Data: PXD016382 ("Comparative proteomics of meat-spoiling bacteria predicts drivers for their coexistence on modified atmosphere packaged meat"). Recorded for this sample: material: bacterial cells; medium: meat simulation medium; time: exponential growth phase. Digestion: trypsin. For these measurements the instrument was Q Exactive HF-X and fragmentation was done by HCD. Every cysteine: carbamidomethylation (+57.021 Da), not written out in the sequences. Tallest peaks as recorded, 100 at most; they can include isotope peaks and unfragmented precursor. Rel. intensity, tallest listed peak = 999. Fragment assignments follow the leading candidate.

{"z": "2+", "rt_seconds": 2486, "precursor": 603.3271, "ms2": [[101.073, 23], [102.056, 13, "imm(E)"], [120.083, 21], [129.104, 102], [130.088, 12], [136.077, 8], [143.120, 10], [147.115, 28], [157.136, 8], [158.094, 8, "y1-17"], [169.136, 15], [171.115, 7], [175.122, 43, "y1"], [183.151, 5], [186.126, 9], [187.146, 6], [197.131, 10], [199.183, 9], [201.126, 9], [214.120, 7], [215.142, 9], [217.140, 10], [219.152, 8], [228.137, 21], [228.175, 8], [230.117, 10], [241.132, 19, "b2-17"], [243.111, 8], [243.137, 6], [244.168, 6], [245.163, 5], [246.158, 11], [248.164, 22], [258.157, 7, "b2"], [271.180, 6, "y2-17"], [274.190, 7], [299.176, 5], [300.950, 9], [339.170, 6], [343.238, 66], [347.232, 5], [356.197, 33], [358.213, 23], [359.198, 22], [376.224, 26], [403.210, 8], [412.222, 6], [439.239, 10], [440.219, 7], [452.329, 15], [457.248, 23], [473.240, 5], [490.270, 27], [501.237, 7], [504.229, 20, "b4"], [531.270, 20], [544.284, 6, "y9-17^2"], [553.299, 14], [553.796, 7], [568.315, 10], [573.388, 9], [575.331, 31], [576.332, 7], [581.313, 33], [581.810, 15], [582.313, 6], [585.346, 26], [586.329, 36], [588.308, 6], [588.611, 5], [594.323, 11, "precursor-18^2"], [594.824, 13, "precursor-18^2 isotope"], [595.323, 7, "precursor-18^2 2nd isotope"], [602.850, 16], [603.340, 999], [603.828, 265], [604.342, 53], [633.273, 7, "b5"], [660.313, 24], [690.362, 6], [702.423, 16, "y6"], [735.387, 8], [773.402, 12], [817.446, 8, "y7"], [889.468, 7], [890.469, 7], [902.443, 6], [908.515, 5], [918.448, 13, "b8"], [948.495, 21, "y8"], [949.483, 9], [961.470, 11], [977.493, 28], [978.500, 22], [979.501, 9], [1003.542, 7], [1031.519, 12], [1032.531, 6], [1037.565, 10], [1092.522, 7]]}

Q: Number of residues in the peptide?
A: 10 amino acid residues.

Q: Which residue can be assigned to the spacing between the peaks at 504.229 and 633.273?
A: Subtraction gives 129.044, which matches the residue mass of glutamate (E) (129.043).

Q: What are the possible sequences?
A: TRMDELTALR - 99%
Likely co-fragmented peptide: KPIIPTEEELEQNNR, 3+, precursor 603.99. Ions: 403.210 y3, 452.329 b4, 531.270 y4, 660.313 y5, 773.402 y6, 902.443 y7, 908.515 b8, 1037.565 b9